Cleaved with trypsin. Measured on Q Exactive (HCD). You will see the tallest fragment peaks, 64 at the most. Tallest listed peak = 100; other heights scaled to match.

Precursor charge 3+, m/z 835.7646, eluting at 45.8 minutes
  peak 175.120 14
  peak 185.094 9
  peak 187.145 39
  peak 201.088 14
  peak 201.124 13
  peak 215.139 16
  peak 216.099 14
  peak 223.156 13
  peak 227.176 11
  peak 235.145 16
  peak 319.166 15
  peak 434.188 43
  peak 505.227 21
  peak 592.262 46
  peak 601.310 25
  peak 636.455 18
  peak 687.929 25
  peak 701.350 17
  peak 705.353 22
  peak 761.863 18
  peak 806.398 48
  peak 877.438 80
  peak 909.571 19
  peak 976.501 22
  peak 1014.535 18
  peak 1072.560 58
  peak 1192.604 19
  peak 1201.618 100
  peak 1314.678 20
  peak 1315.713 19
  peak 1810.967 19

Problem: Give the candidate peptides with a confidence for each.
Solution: {"TISRPISSTEEISQVATISAN[Deamidated]GDK": "98%"}

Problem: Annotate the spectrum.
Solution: a2 187.145, internal IS 201.124, b2 215.139, internal SQ 216.099, y3 319.166, y4 434.188, y5 505.227, y6 592.262, b11(2+) 601.310, y7 705.353, y8 806.398, y9 877.438, y10 976.501, b10 1072.560, b11 1201.618, b12 1314.678

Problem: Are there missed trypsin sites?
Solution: It has none.